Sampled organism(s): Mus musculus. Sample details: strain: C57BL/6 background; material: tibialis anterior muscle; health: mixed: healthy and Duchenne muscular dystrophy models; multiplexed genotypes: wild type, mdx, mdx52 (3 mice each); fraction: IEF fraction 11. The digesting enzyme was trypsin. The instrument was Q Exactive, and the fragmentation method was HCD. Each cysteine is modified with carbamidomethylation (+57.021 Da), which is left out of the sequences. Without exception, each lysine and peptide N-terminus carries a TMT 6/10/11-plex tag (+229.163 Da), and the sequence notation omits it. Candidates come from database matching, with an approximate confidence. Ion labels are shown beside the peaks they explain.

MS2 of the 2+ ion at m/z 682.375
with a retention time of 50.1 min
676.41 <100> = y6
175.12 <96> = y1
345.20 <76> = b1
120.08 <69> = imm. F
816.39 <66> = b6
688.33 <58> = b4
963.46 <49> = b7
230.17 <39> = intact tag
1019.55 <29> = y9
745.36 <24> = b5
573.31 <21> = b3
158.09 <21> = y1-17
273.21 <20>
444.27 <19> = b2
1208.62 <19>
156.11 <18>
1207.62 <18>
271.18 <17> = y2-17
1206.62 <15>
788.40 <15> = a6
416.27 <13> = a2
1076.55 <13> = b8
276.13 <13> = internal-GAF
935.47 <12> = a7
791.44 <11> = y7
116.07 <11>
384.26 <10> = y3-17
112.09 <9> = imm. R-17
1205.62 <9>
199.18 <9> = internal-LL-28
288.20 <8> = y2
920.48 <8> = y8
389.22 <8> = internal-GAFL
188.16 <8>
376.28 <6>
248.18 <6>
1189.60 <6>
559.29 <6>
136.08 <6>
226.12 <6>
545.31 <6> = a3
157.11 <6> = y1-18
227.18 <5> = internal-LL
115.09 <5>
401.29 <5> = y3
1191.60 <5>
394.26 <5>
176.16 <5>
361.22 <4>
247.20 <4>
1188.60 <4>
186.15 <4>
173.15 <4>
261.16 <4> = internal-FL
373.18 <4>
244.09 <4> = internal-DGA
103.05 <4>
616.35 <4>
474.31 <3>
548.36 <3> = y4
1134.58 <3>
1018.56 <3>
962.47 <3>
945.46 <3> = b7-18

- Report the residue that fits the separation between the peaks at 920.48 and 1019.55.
  Gap: 99.07 | Match: valine (V) | Residue mass: 99.07

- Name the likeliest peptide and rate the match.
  {"DVEDGAFLLR": 0.99}